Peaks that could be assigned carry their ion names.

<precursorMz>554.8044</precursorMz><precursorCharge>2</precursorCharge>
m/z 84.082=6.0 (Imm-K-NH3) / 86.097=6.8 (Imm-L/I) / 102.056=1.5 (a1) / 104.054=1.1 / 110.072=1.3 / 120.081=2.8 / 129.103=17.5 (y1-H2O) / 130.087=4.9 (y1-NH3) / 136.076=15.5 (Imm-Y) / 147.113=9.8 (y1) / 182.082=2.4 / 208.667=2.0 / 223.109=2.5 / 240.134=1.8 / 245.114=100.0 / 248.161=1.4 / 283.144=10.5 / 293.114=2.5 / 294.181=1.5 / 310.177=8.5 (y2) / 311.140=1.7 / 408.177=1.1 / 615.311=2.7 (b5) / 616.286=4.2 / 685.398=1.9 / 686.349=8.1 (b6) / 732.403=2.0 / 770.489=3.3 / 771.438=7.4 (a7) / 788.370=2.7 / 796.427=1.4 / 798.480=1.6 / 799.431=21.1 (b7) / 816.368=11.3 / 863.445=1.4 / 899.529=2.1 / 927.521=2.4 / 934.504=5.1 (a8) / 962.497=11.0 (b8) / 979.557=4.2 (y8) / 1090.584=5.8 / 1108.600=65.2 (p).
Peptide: ERTVEALYK - 0.99
Error: +1.6 ppm | Cleavages seen: 5 of 8 | Protein: Solute carrier family 25 member 3 (SLC25A3, Q00325) | Protein positions: 239-247 | Precursor neutral mass: 1107.594 Da

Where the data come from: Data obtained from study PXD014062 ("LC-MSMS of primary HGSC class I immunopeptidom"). organism=Homo sapiens. Tumor homogenized in CHAPS lysis buffer; MHC class I peptides immunoprecipitated with W6/32 antibody beads, dried; nano-LC C18 56-min gradient on Q Exactive HF, data-dependent top-20 MS/MS. Conditions of this sample: material: ovarian tumor tissue; clinical group: high-grade serous ovarian carcinoma; extract: MHC class I immunoprecipitated peptides (W6/32). These are peptides measured without any protease digest. Run on Q Exactive HF.